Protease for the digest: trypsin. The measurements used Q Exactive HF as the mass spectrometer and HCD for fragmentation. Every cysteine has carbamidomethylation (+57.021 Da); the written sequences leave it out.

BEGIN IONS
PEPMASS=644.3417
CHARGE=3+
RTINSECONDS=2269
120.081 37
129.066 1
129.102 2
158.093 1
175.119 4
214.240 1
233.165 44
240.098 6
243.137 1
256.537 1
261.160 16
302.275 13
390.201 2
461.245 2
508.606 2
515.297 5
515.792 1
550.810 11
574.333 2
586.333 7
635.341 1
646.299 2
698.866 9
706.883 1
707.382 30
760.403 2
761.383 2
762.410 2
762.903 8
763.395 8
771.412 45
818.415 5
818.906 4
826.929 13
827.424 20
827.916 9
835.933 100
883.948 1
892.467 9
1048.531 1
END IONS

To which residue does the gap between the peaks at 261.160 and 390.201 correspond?
The residue mass of glutamate (E) is 129.043, which matches the gap of 129.041.

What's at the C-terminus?
Arginine (R).

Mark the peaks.
120.081: Imm-F | 158.093: y1-NH3 | 175.119: y1 | 233.165: a2 | 261.160: b2 | 390.201: b3 | 461.245: y4 | 515.297: y9 2+ | 550.810: y10 2+ | 574.333: y5 | 586.333: y11 2+ | 698.866: y13-NH3 2+ | 707.382: y13 2+ | 760.403: y7 | 762.410: y14-H2O 2+ | 762.903: y14-NH3 2+ | 771.412: y14 2+ | 826.929: y15-H2O 2+ | 827.424: y15-NH3 2+ | 835.933: y15 2+ | 883.948: y16-NH3 2+ | 892.467: y16 2+

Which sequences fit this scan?
FLEQQNAALRGELSQAR
Match confidence: 0.99

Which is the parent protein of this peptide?
Peripherin (PRPH, P41219), residues 117 to 133.

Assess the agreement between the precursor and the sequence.
The calculated value is m/z 644.3413, and the resulting error is +0.6 ppm.

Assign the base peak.
At m/z 835.933: y15 2+, corresponding to the last 15 residues (EQQNAALRGELSQAR), charge 2+.